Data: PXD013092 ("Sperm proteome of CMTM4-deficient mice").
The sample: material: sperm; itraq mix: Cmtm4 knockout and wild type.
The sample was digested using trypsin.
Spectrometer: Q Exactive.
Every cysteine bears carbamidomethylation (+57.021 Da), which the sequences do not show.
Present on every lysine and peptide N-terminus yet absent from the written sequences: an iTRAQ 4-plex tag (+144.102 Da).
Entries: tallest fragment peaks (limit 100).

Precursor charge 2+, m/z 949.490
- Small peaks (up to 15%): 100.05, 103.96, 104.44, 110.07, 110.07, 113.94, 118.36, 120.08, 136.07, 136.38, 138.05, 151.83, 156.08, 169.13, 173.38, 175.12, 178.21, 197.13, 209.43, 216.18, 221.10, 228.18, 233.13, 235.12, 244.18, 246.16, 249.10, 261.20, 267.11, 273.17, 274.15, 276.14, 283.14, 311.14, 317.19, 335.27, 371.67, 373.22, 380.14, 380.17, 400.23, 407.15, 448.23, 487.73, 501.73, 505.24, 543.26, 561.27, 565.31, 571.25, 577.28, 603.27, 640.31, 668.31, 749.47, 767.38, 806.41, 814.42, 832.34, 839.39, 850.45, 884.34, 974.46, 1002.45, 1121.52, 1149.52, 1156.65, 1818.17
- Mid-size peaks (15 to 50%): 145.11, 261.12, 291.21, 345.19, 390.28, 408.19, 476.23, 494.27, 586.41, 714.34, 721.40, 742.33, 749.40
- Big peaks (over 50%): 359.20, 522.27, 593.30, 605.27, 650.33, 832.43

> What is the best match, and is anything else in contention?
EAMEHPYFYPVVK [confident, 99%]

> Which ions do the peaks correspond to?
imm. H = 110.07 | imm. F = 120.08 | imm. Y = 136.07 | tag ion = 145.11 | a1 = 246.16 | b1 = 274.15 | y1 = 291.21 | a2 = 317.19 | b2 = 345.19 | y2 = 390.28 | internal-PYF = 408.19 | a3 = 448.23 | b3 = 476.23 | b7²⁺ = 501.73 | internal-PYFY = 571.25 | a4 = 577.28 | y4 = 586.41 | b4 = 605.27 | internal-PYFYP = 668.31 | a5 = 714.34 | b5 = 742.33 | y5 = 749.47 | internal-PYFYPV = 767.38 | b6 = 839.39 | a7 = 974.46 | b7 = 1002.45 | a8 = 1121.52 | b8 = 1149.52 | y8 = 1156.65

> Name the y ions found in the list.
y1, y2, y4, y5 and y8.

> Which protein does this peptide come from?
Casein kinase II subunit alpha' (Csnk2a2, O54833), residues 318 to 330 (shared; other genes: 1).

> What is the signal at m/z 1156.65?
The identity of the m/z 1156.65 peak is y8: the last 8 residues (PYFYPVVK), charge 1+.